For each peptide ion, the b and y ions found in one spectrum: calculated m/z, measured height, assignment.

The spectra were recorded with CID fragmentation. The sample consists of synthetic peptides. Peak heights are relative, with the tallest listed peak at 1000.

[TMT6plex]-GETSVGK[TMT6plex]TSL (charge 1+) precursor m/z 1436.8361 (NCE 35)
BEGIN PEAKS
416.234   20 <b2+>
517.282   50 <b3+>
604.314   130 <b4+>
677.440   60 <y4+>
703.382   160 <b5+>
734.461   330 <y5+>
760.404   80 <b6+>
833.529   120 <y6+>
920.561   160 <y7+>
1021.609   300 <y8+>
1117.662   1000 <b7+>
1150.652   100 <y9+>
1218.709   460 <b8+>
1305.741   330 <b9+>
END PEAKS

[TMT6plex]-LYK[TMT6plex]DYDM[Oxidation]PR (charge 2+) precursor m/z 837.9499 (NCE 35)
BEGIN PEAKS
272.172   20 <y2+>
343.254   20 <b1+>
419.207   340 <y3+>
489.805   20 <b4++>
506.318   20 <b2+>
628.850   70 <b6++>
666.826   20 <y8++>
697.297   420 <y5+>
702.368   20 <b7++>
750.894   20 <b8++>
812.324   30 <y6+>
863.576   40 <b3+>
978.602   740 <b4+>
1141.666   20 <b5+>
1169.582   10 <y7+>
1256.693   1000 <b6+>
1332.646   50 <y8+>
1403.728   40 <b7+>
1500.781   10 <b8+>
END PEAKS

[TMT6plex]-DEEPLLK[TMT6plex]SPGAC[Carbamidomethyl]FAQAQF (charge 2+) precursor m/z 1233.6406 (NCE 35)
BEGIN PEAKS
345.197   20 <b1+>
474.240   120 <b2+>
603.282   260 <b3+>
700.335   40 <b4+>
711.346   20 <y6+>
734.427   10 <b9++>
762.937   40 <b10++>
798.456   80 <b11++>
813.419   180 <b5+>
827.435   10 <y13++>
871.377   30 <y7+>
878.471   150 <b12++>
883.977   10 <y14++>
926.503   210 <b6+>
932.503   30 <y15++>
942.414   30 <y8+>
952.005   220 <b13++>
987.524   250 <b14++>
997.024   30 <y16++>
999.435   20 <y9+>
1051.553   940 <b15++>
1087.072   540 <b16++>
1096.488   410 <y10+>
1151.101   1000 <b17++>
1183.520   190 <y11+>
1283.761   520 <b7+>
1370.793   350 <b8+>
1467.846   20 <b9+>
1524.867   40 <b10+>
1540.778   180 <y12+>
1595.905   100 <b11+>
1653.862   80 <y13+>
1755.935   20 <b12+>
1863.999   150 <y15+>
1903.004   20 <b13+>
1974.041   30 <b14+>
1993.042   20 <y16+>
END PEAKS

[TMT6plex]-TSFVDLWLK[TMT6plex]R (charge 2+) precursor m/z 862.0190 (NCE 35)
BEGIN PEAKS
331.218   50 <b1+>
418.250   60 <b2+>
472.816   140 <y5++>
530.329   20 <y6++>
532.377   50 <y2+>
565.318   110 <b3+>
645.461   40 <y3+>
664.387   100 <b4+>
696.914   20 <y9++>
774.963   150 <b9++>
779.414   1000 <b5+>
831.540   520 <y4+>
892.498   90 <b6+>
944.624   960 <y5+>
1059.651   140 <y6+>
1078.577   60 <b7+>
1158.720   80 <y7+>
1191.661   50 <b8+>
1305.788   50 <y8+>
1392.820   90 <y9+>
1548.919   90 <b9+>
END PEAKS

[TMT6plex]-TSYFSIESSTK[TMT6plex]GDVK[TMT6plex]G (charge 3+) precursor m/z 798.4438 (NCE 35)
BEGIN PEAKS
331.218   40 <b1+>
418.250   50 <b2+>
433.297   90 <y2+>
531.340   90 <y6++>
532.366   520 <y3+>
581.313   150 <b3+>
625.379   100 <y8++>
647.393   100 <y4+>
668.895   380 <y9++>
704.414   310 <y5+>
728.382   130 <b4+>
733.417   190 <y10++>
789.959   130 <y11++>
815.414   110 <b5+>
833.475   130 <y12++>
845.459   160 <b11++>
873.969   70 <b12++>
907.009   110 <y13++>
928.498   70 <b6+>
931.483   1000 <b13++>
981.017   110 <b14++>
988.541   150 <y14++>
1032.057   260 <y15++>
1057.540   190 <b7+>
1061.672   40 <y6+>
1144.572   40 <b8+>
1162.720   30 <y7+>
1231.604   20 <b9+>
1249.752   30 <y8+>
1332.652   10 <b10+>
1336.784   30 <y9+>
1465.826   20 <y10+>
END PEAKS

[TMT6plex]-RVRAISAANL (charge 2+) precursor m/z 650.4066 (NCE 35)
BEGIN PEAKS
246.145   38 <y2+>
386.271   154 <b1+>
413.285   77 <b5++>
456.801   77 <b6++>
457.775   77 <y9++>
475.251   77 <y5+>
485.340   77 <b2+>
492.319   192 <b7++>
527.838   269 <b8++>
584.859   1000 <b9++>
588.335   77 <y6+>
815.473   77 <y8+>
914.542   231 <y9+>
END PEAKS

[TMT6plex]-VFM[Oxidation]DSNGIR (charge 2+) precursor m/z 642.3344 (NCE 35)
BEGIN PEAKS
230.137   90 <y4++>
329.239   130 <b1+>
345.224   10 <y3+>
459.267   20 <y4+>
476.307   50 <b2+>
546.299   1000 <y5+>
623.342   20 <b3+>
661.326   30 <y6+>
738.369   530 <b4+>
808.362   20 <y7+>
825.401   20 <b5+>
939.444   20 <b6+>
955.430   120 <y8+>
996.466   40 <b7+>
1109.550   90 <b8+>
END PEAKS

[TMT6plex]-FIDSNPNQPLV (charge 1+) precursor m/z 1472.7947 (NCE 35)
BEGIN PEAKS
490.323   80 <b2+>
605.350   600 <b3+>
667.377   50 <y6+>
692.382   140 <b4+>
781.420   20 <y7+>
806.425   870 <b5+>
868.452   10 <y8+>
903.477   100 <b6+>
1017.520   180 <b7+>
1145.579   1000 <b8+>
1242.632   30 <b9+>
1355.716   100 <b10+>
END PEAKS

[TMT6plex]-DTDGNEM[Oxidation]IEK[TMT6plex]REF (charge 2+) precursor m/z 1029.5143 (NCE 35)
BEGIN PEAKS
561.272   1000 <b3+>
749.382   857 <y10++>
808.488   714 <y4+>
857.419   714 <y12++>
861.379   286 <b6+>
882.454   286 <b11++>
937.530   143 <y5+>
946.975   571 <b12++>
1250.541   286 <b9+>
1497.757   428 <y10+>
END PEAKS

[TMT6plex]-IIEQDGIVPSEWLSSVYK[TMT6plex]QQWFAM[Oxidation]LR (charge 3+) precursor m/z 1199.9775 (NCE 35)
BEGIN PEAKS
585.381   130 <b3+>
653.344   43 <y5+>
713.440   87 <b4+>
808.434   1000 <y10++>
828.466   391 <b5+>
839.423   87 <y6+>
857.969   43 <y11++>
885.488   174 <b6+>
901.485   43 <y12++>
945.001   43 <y13++>
967.482   43 <y7+>
998.572   261 <b7+>
1094.582   130 <y15++>
1095.540   174 <y8+>
1097.640   435 <b8+>
1159.104   261 <y16++>
1251.146   435 <y18++>
1252.196   217 <b18++>
1300.680   174 <y19++>
1316.225   130 <b19++>
1357.222   87 <y20++>
1380.255   130 <b20++>
1385.733   565 <y21++>
1410.768   87 <b11+>
1443.246   130 <y22++>
1452.798   43 <y9+>
1473.294   43 <b21++>
1507.276   87 <y23++>
1546.828   87 <b22++>
1571.797   174 <y24++>
1596.847   217 <b12+>
1615.862   87 <y10+>
1628.339   217 <y25++>
1655.865   43 <b24++>
1712.407   130 <b25++>
END PEAKS

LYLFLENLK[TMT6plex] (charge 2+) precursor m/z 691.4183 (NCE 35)
BEGIN PEAKS
277.155   140 <b2+>
376.276   1000 <y1+>
390.239   150 <b3+>
423.268   30 <y5++>
489.360   330 <y2+>
496.803   60 <y6++>
537.307   170 <b4+>
553.345   290 <y7++>
603.403   500 <y3+>
634.876   60 <y8++>
650.391   210 <b5+>
732.445   550 <y4+>
779.434   200 <b6+>
845.529   370 <y5+>
893.477   110 <b7+>
992.598   270 <y6+>
1006.561   280 <b8+>
1105.682   60 <y7+>
END PEAKS